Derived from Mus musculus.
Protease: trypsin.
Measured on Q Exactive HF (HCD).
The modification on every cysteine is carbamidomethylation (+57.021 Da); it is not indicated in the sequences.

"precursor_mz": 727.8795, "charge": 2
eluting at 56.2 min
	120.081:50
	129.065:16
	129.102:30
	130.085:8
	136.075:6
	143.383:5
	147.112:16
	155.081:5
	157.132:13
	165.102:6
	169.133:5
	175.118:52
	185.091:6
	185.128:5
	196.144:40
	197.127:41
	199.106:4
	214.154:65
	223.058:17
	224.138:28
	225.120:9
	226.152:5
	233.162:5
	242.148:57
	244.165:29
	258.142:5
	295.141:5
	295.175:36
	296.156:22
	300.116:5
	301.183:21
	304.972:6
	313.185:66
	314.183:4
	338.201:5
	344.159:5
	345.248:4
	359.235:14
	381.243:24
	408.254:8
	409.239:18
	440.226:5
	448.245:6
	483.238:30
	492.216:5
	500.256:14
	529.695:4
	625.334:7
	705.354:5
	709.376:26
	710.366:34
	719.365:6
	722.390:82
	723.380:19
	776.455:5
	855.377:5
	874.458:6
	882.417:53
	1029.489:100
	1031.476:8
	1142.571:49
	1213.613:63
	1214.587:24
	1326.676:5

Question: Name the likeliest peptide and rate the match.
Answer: QLAIFCPHEALR
Reliability: 99%

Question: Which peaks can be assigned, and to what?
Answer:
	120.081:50 [F immonium]
	129.065:16 [unassigned]
	129.102:30 [unassigned]
	130.085:8 [unassigned]
	136.075:6 [unassigned]
	143.383:5 [unassigned]
	147.112:16 [unassigned]
	155.081:5 [unassigned]
	157.132:13 [int(LA-CO)]
	165.102:6 [unassigned]
	169.133:5 [unassigned]
	175.118:52 [y1]
	185.091:6 [unassigned]
	185.128:5 [int(LA)]
	196.144:40 [unassigned]
	197.127:41 [unassigned]
	199.106:4 [unassigned]
	214.154:65 [a2]
	223.058:17 [unassigned]
	224.138:28 [b2-H2O]
	225.120:9 [b2-NH3]
	226.152:5 [unassigned]
	233.162:5 [unassigned]
	242.148:57 [b2]
	244.165:29 [unassigned]
	258.142:5 [unassigned]
	295.141:5 [unassigned]
	295.175:36 [b3-H2O]
	296.156:22 [b3-NH3]
	300.116:5 [unassigned]
	301.183:21 [unassigned]
	304.972:6 [unassigned]
	313.185:66 [b3]
	314.183:4 [unassigned]
	338.201:5 [unassigned]
	344.159:5 [unassigned]
	345.248:4 [unassigned]
	359.235:14 [y3]
	381.243:24 [unassigned]
	408.254:8 [b4-H2O]
	409.239:18 [b4-NH3]
	440.226:5 [unassigned]
	448.245:6 [unassigned]
	483.238:30 [unassigned]
	492.216:5 [unassigned]
	500.256:14 [unassigned]
	529.695:4 [unassigned]
	625.334:7 [y5]
	705.354:5 [y6-NH3]
	709.376:26 [unassigned]
	710.366:34 [unassigned]
	719.365:6 [p-NH3^2]
	722.390:82 [y6]
	723.380:19 [unassigned]
	776.455:5 [unassigned]
	855.377:5 [unassigned]
	874.458:6 [unassigned]
	882.417:53 [y7]
	1029.489:100 [y8]
	1031.476:8 [unassigned]
	1142.571:49 [y9]
	1213.613:63 [y10]
	1214.587:24 [unassigned]
	1326.676:5 [y11]

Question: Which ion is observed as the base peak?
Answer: Ion: y8. m/z: 1029.489. Corresponds to the last 8 residues (FCPHEALR), charge 1+.

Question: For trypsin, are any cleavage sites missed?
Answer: No missed cleavages.

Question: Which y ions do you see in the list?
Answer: y1, y3, y5, y6, y7, y8, y9, y10 and y11.

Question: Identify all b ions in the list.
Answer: b2 and b3.